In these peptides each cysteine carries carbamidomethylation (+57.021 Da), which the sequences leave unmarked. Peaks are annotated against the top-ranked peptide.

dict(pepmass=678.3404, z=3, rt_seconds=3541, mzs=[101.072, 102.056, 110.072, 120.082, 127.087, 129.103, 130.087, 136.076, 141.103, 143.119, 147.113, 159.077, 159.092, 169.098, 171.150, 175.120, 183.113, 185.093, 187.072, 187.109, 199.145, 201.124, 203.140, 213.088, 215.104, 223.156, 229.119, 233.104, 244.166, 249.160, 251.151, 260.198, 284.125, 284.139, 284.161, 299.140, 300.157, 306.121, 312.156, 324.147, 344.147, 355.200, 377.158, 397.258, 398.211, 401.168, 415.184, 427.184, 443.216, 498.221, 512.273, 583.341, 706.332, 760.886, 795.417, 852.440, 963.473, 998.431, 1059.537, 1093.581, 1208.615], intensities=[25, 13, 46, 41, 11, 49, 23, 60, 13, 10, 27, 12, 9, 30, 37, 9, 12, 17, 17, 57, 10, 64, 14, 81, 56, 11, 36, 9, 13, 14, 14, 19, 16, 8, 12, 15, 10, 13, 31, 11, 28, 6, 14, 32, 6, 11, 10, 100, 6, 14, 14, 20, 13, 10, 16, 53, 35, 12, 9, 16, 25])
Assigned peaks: y1 +K at 147.113; y2 +L at 260.198; y3 +H at 397.258; y4 +W at 583.341; y6 +PD at 795.417; y6++ at 398.211; y7 +G at 852.440; y9 +IQ at 1093.581; y10 +D at 1208.615; b2 +VD at 215.104; b4 +ID at 443.216; y1-H2O at 129.103; y1-NH3 at 130.087; y8-NH3 at 963.473; a2 at 187.109; internal DAP at 284.125; internal IDA at 300.157; internal PDV at 312.156; internal DID at 344.147; internal DIDA at 415.184; internal PDVD at 427.184; Imm-Q at 101.072; Imm-H at 110.072; Imm-W at 159.092
Possible sequences: {"VDIDAPDVDIQGPDWHLK": "99%"}
Modifications: none
Elemental formula: C91H137N23O30
Precursor mass error: +4.5 ppm
Matched intensity: 50%
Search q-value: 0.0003
Protein: AHNAK nucleoprotein (AHNAK, A0A3Q2HJF2)
Species: Equus caballus
Observed mass: 2031.999 Da
Residues the ladder does not order: V1-D2, I3-D4, A5-V8, I10-Q11, P13-D14

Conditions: Sample species: Equus caballus. The sample: material: synovial fluid; extract: ProteoMiner depleted. Digestion was done with trypsin. These spectra were measured on Q Exactive.